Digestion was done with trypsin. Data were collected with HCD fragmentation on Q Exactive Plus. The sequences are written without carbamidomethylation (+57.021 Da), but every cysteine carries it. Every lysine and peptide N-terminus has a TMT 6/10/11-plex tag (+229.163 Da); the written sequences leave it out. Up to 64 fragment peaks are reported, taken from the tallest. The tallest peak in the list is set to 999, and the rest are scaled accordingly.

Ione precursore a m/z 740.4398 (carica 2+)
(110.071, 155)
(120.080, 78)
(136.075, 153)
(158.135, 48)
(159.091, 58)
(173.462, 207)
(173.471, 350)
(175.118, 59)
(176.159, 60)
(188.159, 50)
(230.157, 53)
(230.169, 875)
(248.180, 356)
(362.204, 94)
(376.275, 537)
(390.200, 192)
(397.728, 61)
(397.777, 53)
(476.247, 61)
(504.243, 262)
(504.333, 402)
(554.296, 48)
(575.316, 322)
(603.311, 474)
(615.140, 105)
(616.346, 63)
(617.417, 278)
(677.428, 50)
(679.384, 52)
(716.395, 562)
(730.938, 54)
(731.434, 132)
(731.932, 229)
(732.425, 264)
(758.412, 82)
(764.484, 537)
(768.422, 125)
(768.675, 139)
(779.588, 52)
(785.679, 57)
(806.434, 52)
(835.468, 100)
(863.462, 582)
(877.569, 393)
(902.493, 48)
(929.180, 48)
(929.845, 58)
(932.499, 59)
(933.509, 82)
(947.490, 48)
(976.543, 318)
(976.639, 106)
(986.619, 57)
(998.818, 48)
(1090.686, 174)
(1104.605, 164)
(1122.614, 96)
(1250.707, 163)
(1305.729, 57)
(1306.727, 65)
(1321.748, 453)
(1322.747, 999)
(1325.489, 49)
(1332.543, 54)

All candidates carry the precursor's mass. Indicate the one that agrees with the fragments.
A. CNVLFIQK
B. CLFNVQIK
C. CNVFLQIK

The answer is A. Matched b and y fragment ions: 14 for A, 6 for B and 10 for C.

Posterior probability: 0.99
Ions assigned: 120.08 Imm-F; 230.17 cleaved tag; 362.20 a1; 376.28 y1; 390.20 b1; 476.25 a2; 504.24 b2; 504.33 y2; 575.32 a3; 603.31 b3; 617.42 y3; 716.40 b4; 731.43 parent-H2O^2; 731.93 parent-NH3^2; 764.48 y4; 835.47 a5; 863.46 b5; 877.57 y5; 976.54 b6; 976.64 y6; 1090.69 y7; 1104.61 b7